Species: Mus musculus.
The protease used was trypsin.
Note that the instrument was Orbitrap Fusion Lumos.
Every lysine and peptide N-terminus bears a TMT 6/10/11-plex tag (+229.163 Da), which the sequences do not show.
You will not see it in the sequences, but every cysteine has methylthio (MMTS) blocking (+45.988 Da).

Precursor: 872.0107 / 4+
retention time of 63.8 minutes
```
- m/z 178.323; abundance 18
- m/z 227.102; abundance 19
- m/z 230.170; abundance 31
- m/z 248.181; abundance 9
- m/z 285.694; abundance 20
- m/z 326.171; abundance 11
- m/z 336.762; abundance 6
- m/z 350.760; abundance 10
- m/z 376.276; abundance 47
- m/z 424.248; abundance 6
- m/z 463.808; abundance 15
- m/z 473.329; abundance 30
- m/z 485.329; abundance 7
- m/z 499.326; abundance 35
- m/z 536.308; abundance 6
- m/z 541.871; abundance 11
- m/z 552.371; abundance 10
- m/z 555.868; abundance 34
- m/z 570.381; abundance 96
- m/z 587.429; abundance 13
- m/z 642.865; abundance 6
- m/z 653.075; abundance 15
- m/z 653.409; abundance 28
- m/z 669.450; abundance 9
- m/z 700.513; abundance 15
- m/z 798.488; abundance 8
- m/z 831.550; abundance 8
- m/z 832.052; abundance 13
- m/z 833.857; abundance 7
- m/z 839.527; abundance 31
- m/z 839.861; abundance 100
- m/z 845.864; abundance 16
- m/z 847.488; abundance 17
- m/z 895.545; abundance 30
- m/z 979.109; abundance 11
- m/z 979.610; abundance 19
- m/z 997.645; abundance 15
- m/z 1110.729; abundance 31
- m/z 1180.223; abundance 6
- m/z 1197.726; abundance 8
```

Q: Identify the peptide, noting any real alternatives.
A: {"KIPEAIPPKPES(ph)PPLEVPEVPPK": "99%"}

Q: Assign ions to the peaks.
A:
ion	m/z
int PE	227.102
whole tag	230.170
y3^2	285.694
int EVP	326.171
b2^2	350.760
y1	376.276
b4^2	463.808
y2	473.329
b5^2	499.326
int PPLEV	536.308
y3-H2O	552.371
b6^2	555.868
y3	570.381
b1	587.429
y4	669.450
b2	700.513
y5	798.488
b9^2	831.550
b9^2 isotope	832.052
y6	895.545
b12-H3PO4^2	979.109
b12-H3PO4^2 isotope	979.610
b5	997.645
b6	1110.729

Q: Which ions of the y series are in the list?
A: y1, y2, y3, y4, y5 and y6.

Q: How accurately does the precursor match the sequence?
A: The mass error is -0.9 ppm, as the calculated m/z is 872.0115.